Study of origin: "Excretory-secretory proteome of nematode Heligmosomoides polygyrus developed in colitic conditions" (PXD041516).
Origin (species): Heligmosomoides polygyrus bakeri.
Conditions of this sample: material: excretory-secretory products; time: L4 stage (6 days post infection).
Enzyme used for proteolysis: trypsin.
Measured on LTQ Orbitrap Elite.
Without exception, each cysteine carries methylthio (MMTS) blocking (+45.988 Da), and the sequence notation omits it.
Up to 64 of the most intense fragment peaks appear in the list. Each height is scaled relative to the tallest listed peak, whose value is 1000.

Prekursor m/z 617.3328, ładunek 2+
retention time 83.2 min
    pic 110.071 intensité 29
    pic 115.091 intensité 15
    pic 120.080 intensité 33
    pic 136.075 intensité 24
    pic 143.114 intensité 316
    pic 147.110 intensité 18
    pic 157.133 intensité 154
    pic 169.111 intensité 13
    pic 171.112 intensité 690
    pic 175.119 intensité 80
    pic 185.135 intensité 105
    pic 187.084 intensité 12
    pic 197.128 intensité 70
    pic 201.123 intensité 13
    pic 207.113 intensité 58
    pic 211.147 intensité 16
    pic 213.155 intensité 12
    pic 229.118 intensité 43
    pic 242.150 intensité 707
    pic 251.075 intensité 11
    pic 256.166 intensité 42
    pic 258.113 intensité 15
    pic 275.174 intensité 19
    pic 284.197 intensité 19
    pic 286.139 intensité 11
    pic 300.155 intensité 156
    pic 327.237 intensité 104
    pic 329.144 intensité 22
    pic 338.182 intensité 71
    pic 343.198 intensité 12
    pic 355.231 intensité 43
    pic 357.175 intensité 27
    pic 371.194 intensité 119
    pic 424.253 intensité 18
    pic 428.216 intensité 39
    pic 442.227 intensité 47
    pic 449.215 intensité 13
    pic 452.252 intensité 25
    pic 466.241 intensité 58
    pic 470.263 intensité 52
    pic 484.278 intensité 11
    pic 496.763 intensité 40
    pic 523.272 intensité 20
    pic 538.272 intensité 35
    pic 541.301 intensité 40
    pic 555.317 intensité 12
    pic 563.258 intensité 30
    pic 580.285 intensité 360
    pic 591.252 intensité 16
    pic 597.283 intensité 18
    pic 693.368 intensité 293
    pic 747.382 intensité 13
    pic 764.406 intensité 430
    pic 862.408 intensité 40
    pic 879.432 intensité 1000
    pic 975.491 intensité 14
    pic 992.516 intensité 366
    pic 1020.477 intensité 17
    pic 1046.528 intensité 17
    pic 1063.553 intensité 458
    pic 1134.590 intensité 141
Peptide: VAALN[+0.9840]AINQYR (99%)
Modified residues: deamidation on N5; Formula: C54H88N16O17; Share of listed intensity explained: 82%; Bond coverage: 10 of 10; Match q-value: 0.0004; Taxon: Heligmosomoides polygyrus
Annotation: 175.12 -> y1, 338.18 -> y2, 466.24 -> y3, 580.29 -> y4, 693.37 -> y5, 764.41 -> y6, 879.43 -> y7, 992.52 -> y8, 496.76 -> y8^2+, 1063.55 -> y9, 1134.59 -> y10, 171.11 -> b2, 242.15 -> b3, 355.23 -> b4, 470.26 -> b5, 541.30 -> b6, 449.22 -> y3-NH3, 563.26 -> y4-NH3, 747.38 -> y6-NH3, 862.41 -> y7-NH3, 975.49 -> y8-NH3, 1046.53 -> y9-NH3, 452.25 -> b5-H2O, 327.24 -> a4, 201.12 -> int LN[+0.9840]-CO, 229.12 -> int LN[+0.9840], 256.17 -> int AAL, 300.16 -> int ALN[+0.9840], 371.19 -> int AALN[+0.9840], 136.08 -> immonium Y